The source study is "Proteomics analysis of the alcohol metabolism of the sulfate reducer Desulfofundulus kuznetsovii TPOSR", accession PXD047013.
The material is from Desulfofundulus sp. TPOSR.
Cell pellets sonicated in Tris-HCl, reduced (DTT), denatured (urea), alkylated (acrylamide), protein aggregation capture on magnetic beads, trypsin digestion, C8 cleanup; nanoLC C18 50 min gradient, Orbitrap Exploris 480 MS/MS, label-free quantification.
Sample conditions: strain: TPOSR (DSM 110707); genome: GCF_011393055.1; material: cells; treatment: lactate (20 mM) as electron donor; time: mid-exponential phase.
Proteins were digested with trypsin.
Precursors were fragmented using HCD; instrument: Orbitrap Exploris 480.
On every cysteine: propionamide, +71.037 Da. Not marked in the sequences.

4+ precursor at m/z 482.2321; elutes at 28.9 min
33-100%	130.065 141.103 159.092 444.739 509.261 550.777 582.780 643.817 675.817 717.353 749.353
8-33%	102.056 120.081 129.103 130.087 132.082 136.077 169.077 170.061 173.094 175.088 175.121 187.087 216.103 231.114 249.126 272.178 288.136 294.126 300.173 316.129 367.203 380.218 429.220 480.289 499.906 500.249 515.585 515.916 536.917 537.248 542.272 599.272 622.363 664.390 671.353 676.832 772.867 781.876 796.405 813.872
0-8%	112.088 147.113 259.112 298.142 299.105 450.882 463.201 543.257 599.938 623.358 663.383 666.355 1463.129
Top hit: IWEFWM(ox)EEGKNRER (confidence 0.98)
Elemental formula: C86H124N24O25S | Neutral mass: 1924.899 Da
Peak assignments: 175.121 [y1 +R]; 380.218 [y6++]; 444.739 [y7++ +E]; 509.261 [y8++ +E]; 582.780 [y9++ +M(ox)]; 675.817 [y10++ +W]; 450.882 [y10+++]; 749.353 [y11++ +F]; 499.906 [y11+++]; 813.872 [y12++ +E]; 300.173 [b2 +IW]; 429.220 [b3 +E]; 550.777 [y9-CH4SO++]; 643.817 [y10-CH4SO++]; 717.353 [y11-CH4SO++]; 781.876 [y12-CH4SO++]; 272.178 [a2]; 288.136 [int. WE-CO]; 316.129 [int. WE]; 463.201 [int. WEF]; 102.056 [imm(E)]; 112.088 [imm(R-NH3)]; 120.081 [imm(F)]; 159.092 [imm(W)]